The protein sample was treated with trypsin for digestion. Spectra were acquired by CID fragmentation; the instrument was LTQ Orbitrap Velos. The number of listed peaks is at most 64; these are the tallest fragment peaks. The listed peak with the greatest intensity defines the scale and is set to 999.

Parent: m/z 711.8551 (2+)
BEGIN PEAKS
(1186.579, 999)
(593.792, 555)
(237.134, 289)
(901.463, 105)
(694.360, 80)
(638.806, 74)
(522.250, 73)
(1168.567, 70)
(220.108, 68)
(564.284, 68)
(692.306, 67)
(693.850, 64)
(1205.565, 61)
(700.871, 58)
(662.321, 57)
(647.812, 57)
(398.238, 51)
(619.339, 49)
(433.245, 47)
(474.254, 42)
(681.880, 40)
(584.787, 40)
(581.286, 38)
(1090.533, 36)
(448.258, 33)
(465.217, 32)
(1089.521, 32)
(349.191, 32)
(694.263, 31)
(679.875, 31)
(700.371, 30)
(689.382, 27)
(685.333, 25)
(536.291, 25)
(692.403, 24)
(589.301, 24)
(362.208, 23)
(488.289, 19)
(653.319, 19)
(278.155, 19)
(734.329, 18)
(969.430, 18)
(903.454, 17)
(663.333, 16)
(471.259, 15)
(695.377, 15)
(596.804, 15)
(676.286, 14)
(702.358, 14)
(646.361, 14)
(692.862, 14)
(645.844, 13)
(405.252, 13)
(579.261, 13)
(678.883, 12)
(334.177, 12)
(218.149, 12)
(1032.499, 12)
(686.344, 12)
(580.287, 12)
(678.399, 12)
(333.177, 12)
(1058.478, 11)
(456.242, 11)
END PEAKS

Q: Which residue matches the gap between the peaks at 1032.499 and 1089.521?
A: Peak-to-peak difference 57.022; matches glycine (G), residue mass 57.021.

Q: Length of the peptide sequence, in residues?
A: 13 residues long.

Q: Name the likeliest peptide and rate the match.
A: VHPGMPDEVKN(deam)AK
How sure: almost certain

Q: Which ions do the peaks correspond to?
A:
1186.579  y11
593.792  y11²⁺
237.134  b2
901.463  y8
638.806  b12²⁺
522.250  b5
1168.567  y11-H2O
1205.565  b11
662.321  y12²⁺
584.787  y11-H2O²⁺
1090.533  b10
1089.521  y10
689.382  y6
653.319  y12-H2O²⁺
734.329  b7
218.149  y2
1032.499  y9
333.177  y3

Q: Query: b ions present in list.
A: b2, b5, b7, b10, b11 and b12.